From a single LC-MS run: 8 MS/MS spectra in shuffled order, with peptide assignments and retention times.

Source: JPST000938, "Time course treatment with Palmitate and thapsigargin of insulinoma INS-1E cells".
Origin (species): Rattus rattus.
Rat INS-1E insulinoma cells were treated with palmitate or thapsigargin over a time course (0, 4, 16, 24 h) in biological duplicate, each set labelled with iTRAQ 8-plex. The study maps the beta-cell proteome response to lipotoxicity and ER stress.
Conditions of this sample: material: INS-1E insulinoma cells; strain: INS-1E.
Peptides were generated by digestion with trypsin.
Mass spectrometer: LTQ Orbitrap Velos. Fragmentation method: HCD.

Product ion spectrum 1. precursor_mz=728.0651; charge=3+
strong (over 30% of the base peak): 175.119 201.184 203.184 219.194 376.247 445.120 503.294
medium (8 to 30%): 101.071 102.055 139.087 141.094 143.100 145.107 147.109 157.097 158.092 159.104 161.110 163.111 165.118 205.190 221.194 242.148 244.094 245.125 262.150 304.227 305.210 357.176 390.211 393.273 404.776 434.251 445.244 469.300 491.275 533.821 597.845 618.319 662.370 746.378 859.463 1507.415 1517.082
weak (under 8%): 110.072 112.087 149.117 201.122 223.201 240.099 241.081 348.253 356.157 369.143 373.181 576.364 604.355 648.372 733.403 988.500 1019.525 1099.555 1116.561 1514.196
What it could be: {"[+304.2054]-AK[+304.2054]EEQELQDIQSR": 0.99}
Fragment matches:
101.071,imm(Q)
102.055,imm(E)
112.087,imm(R-17)
158.092,y1-17
175.119,y1
245.125,y2-17
262.150,y2
305.210,tag ion
348.253,a1
357.176,int LQD
373.181,y3-17
376.247,b1
390.211,y3
404.776,b2^2
469.300,b3^2
503.294,y4
533.821,b4^2
597.845,b5^2
618.319,y5
662.370,b6^2
746.378,y6
859.463,y7
988.500,y8
1116.561,y9
Recorded at 38.4 min

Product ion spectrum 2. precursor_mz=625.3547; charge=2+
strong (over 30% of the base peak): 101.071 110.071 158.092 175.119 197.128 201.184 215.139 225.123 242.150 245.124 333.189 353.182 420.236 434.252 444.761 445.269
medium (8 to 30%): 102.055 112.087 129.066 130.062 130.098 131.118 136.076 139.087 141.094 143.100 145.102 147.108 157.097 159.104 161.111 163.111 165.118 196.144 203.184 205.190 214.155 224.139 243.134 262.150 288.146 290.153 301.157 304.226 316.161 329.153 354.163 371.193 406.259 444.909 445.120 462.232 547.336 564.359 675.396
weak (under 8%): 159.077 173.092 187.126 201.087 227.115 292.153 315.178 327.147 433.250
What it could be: {"[+304.2054]-ELQIEASR": 0.99}
Fragment matches:
101.071,imm(Q)
102.055,imm(E)
112.087,imm(R-17)
158.092,y1-17
175.119,y1
245.124,y2-17
262.150,y2
315.178,y3-18
316.161,y3-17
333.189,y3
353.182,int QIE-18
371.193,int QIE
406.259,a1
434.252,b1
462.232,y4
547.336,b2
675.396,b3
Recorded at 35.6 min

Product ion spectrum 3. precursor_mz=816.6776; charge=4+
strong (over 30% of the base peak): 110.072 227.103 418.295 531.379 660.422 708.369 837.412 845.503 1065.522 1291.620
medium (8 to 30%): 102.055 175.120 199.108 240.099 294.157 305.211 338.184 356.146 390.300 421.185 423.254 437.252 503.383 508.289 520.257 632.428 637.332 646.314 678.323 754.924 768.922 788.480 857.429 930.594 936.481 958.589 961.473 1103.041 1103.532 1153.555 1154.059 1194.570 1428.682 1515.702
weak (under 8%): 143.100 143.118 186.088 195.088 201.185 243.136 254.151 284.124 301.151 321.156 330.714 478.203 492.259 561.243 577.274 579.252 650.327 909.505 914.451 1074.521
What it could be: {"[+304.2054]-LLEQGITGPEGHVLSHPEEVEAEAVYR": 0.99}
Fragment matches:
102.055,imm(E)
110.072,imm(H)
175.120,y1
186.088,int QG
195.088,int GH
199.108,int PE-28
227.103,int PE
243.136,int LE
284.124,int GPE
294.157,int GHV
305.211,tag ion
321.156,y2-17
338.184,y2
356.146,int PEE
390.300,a1
418.295,b1
421.185,int PEGH
437.252,y3
503.383,a2
508.289,y4
520.257,int PEGHV
531.379,b2
632.428,a3
637.332,y5
646.314,y11^2
660.422,b3
708.369,y6
768.922,b12^2
788.480,b4
837.412,y7
845.503,b5
909.505,b15-18^2
930.594,a6
936.481,y8
958.589,b6
961.473,y17^2
1065.522,y9
1074.521,y19^2
1103.041,y20^2
1103.532,y20^2+i
1153.555,y21^2
1154.059,y21^2+i
1194.570,y10
1291.620,y11
1428.682,y12
1515.702,y13
Recorded at 51.9 min

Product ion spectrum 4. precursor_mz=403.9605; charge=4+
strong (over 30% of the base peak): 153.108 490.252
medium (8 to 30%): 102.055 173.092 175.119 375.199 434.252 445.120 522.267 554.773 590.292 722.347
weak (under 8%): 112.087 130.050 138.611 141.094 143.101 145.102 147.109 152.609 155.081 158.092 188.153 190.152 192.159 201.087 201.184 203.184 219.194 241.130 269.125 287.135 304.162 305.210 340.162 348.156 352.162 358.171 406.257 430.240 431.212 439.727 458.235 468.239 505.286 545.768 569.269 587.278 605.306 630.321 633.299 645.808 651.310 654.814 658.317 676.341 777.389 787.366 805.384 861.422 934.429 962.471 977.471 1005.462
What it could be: {"[+304.2054]-EAETRAEFAER": 0.99}
Fragment matches:
102.055,imm(E)
112.087,imm(R-17)
158.092,y1-17
173.092,int AE-28
175.119,y1
201.087,int AE
287.135,y2-17
304.162,y2
305.210,tag ion
348.156,int AEF
358.171,y3-17
375.199,y3
406.257,a1
431.212,y7-17^2
434.252,b1
439.727,y7^2
458.235,int AETR
490.252,y8^2
522.267,y4
545.768,y9-18^2
554.773,y9^2
590.292,y10^2
633.299,y5-18
651.310,y5
722.347,y6
861.422,y7-17
962.471,y8-17
Recorded at 29.4 min

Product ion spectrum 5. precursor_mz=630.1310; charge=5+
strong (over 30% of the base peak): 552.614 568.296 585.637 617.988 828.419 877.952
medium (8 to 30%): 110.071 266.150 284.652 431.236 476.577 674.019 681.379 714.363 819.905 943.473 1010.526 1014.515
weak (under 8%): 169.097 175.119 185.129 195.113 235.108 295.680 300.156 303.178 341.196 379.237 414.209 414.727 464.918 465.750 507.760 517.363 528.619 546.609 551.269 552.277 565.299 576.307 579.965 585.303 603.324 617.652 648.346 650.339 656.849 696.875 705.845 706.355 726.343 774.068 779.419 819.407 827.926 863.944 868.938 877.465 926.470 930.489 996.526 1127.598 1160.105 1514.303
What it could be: {"[+304.2054]-ERPQDRPEDLDVPPALADFIHQQR": 0.99}
Fragment matches:
110.071,imm(H)
169.097,int PA
175.119,y1
185.129,int AL
195.113,int PP
266.150,int PPA
284.652,y4^2
295.680,b2^2
300.156,int LAD
303.178,y2
341.196,y5^2
379.237,int PPAL
414.209,y3-17
414.727,y6^2
431.236,y3
464.918,y12^3
465.750,b5^2
476.577,b9^3
507.760,y8^2
551.269,y4-17
552.614,b11^3
565.299,int PPALAD
568.296,y4
585.637,b12^3
617.988,b13^3
648.346,y11^2
650.339,b14^3
656.849,b8^2
674.019,b15^3
681.379,y5
696.875,y12^2
705.845,b9-17^2
706.355,b9-17^2+i
714.363,b9^2
819.407,b11-18^2
819.905,b11-17^2
877.952,b12^2
930.489,b5
943.473,y7
1010.526,b15^2
1014.515,y8
1127.598,y9
1160.105,b18^2
Recorded at 53.6 min

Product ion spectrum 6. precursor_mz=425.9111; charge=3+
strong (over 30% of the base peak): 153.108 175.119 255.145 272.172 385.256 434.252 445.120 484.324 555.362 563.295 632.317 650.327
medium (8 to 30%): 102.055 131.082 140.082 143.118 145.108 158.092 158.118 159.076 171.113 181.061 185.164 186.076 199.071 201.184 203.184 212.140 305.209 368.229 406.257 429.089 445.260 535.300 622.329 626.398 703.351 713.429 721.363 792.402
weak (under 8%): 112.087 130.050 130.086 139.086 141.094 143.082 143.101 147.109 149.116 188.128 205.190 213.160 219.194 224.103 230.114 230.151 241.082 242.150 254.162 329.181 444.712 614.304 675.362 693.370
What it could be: {"[+304.2054]-EESAAVLPR": 0.99}
Fragment matches:
102.055,imm(E)
112.087,imm(R-17)
131.082,int SA-28
143.082,int AA
143.118,int AV-28
158.092,y1-17
159.076,int SA
171.113,int AV
175.119,y1
185.164,int VL-28
213.160,int VL
230.114,int SAA
242.150,int AAV
254.162,y2-18
255.145,y2-17
272.172,y2
305.209,tag ion
329.181,int SAAV
368.229,y3-17
385.256,y3
406.257,a1
434.252,b1
484.324,y4
535.300,a2
555.362,y5
563.295,b2
622.329,a3
626.398,y6
632.317,b3-18
650.327,b3
693.370,a4
703.351,b4-18
713.429,y7
721.363,b4
792.402,b5
Recorded at 35.0 min

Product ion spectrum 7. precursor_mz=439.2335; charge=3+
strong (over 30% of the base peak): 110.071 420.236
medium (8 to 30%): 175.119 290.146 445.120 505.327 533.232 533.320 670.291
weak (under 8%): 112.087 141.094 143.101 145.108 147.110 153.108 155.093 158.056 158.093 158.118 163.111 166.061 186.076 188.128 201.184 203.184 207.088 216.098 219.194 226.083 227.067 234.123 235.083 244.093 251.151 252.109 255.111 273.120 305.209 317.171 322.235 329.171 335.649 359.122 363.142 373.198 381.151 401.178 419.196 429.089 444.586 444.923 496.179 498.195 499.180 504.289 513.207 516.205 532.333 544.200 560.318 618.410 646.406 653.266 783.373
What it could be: {"[+304.2054]-DLLHNEDR": 0.99}
Fragment matches:
110.071,imm(H)
112.087,imm(R-17)
158.093,y1-17
175.119,y1
216.098,int NE-28
226.083,int NE-18
244.093,int NE
251.151,int LH
252.109,int HN
273.120,y2-17
290.146,y2
305.209,tag ion
335.649,y5^2
359.122,int NED
363.142,int HNE-18
381.151,int HNE
401.178,y3-18
420.236,b1
496.179,int HNED
505.327,a2
516.205,y4-17
533.232,y4
533.320,b2
618.410,a3
646.406,b3
653.266,y5-17
670.291,y5
783.373,y6
Recorded at 27.2 min

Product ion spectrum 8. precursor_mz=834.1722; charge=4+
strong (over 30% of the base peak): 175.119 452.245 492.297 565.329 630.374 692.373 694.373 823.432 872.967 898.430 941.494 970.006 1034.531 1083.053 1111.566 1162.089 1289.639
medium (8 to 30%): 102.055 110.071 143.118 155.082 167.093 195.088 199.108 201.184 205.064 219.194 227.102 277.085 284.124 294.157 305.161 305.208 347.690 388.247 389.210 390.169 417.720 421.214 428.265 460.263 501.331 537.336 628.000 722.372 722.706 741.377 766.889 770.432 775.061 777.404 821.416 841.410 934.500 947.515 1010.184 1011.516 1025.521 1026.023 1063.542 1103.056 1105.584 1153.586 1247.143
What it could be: {"[+304.2054]-M[+15.9949]LEM[+15.9949]GITGPEGHVLSRPEELEAEAVFR": 0.99}
Fragment matches:
102.055,imm(E)
110.071,imm(H)
155.082,int GP
167.093,int GH-28
175.119,y1
195.088,int GH
199.108,int PE-28
205.064,int M[+15.9949]G
227.102,int PE
277.085,int EM[+15.9949]
284.124,int GPE
294.157,int GHV
305.161,y2-17
305.208,tag ion
390.169,int LEM[+15.9949]
452.245,b1
492.297,y4
501.331,b2-64
537.336,a2
565.329,b2
628.000,y16^3
630.374,b3-64
692.373,y6
694.373,b3
722.372,y19^3
722.706,y19^3+i
741.377,y20^3
766.889,y13^2
775.061,y21^3
777.404,b4-64
821.416,y7
823.432,y14^2
841.410,b4
872.967,y15^2
898.430,b5
934.500,y8
941.494,y16^2
947.515,b6-64
970.006,y17^2
1011.516,b6
1025.521,y18-18^2
1026.023,y18-17^2
1034.531,y18^2
1063.542,y9
1083.053,y19^2
1103.056,y20-17^2
1105.584,b8-64
1111.566,y20^2
1162.089,y21^2
1247.143,y23^2
1289.639,y11
Recorded at 52.2 min